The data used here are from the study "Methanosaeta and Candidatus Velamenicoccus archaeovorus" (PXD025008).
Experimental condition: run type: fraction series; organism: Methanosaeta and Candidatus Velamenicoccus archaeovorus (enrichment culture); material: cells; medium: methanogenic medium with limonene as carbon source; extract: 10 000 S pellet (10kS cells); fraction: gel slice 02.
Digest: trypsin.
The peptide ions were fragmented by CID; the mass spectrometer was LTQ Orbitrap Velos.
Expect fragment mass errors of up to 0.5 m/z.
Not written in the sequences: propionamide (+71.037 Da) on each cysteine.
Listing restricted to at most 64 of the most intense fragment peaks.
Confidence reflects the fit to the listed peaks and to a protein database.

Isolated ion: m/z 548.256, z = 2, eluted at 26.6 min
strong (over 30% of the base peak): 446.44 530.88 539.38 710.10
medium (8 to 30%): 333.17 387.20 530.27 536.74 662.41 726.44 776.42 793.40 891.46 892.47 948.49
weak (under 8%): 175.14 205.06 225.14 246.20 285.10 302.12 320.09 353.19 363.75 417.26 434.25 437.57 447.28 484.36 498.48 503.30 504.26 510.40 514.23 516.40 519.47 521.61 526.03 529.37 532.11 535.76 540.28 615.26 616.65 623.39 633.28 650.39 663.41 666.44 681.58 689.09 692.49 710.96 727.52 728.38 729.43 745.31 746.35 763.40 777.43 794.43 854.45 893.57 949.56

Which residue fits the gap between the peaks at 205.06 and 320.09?
The peaks are 115.03 apart, matching aspartate (D) with residue mass 115.03.

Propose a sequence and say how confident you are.
FGDNDTLSAR
ID confidence: 0.99

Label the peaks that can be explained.
y1 = 175.14; b2 = 205.06; y2 = 246.20; b3-18 = 302.12; b3 = 320.09; y3 = 333.17; b4-17 = 417.26; b4 = 434.25; y4 or y8^2 = 446.44; y5-18 = 529.37; y5-17 = 530.27; parent-18^2 = 539.38; b6-17 = 633.28; b6 = 650.39; y6 = 662.41; y6+i = 663.41; b7-18 = 745.31; b7-17 = 746.35; b7 = 763.40; y7 = 776.42; y7+i = 777.43; y8 = 891.46; y9 = 948.49; y9+i = 949.56

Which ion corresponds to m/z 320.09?
At m/z 320.09: b3, corresponding to the first 3 residues (FGD), charge 1+.

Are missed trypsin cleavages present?
No missed sites.

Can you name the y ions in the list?
y1, y2, y3, y6, y7, y8 and y9.

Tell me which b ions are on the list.
b2, b3, b4, b6 and b7.